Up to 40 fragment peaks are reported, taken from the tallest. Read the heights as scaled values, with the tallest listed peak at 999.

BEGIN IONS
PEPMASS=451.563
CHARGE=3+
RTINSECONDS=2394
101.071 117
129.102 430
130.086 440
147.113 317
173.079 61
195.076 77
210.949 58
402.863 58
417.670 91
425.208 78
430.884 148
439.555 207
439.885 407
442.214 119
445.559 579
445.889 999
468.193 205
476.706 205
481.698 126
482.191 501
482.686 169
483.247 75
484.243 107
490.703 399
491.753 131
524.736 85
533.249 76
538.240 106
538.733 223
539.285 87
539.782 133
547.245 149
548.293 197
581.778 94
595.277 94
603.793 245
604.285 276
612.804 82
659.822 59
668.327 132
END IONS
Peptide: QELVTQNELLK plus a calcium ion in place of two protons (+37.947 Da), site not determined
ID confidence: 90%
Not ruled out: n/a
Protein match: TNFAIP3-interacting protein 1 (TNIP1, Q15025)
Interpreted peaks: 101.071 (a1+), 129.102 (y1-H2O+), 130.086 (y1-NH3+), 147.113 (y1+), 442.214 (y7++), 445.559 (precursor-H2O+++), 445.889 (precursor-NH3+++), 491.753 (y8++), 539.285 (y9-H2O++), 539.782 (y9-NH3++), 548.293 (y9++), 612.804 (y10++)

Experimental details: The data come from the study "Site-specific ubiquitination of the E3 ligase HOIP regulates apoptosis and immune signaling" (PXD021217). Sample origin: Homo sapiens. Conditions of this sample: strain: HEK293T; material: cells; extract: GST-linear TUBE pulldown, in-gel tryptic digest. The peptides result from digestion with trypsin. Mass spectrometer: Q Exactive. Fragmentation method: HCD.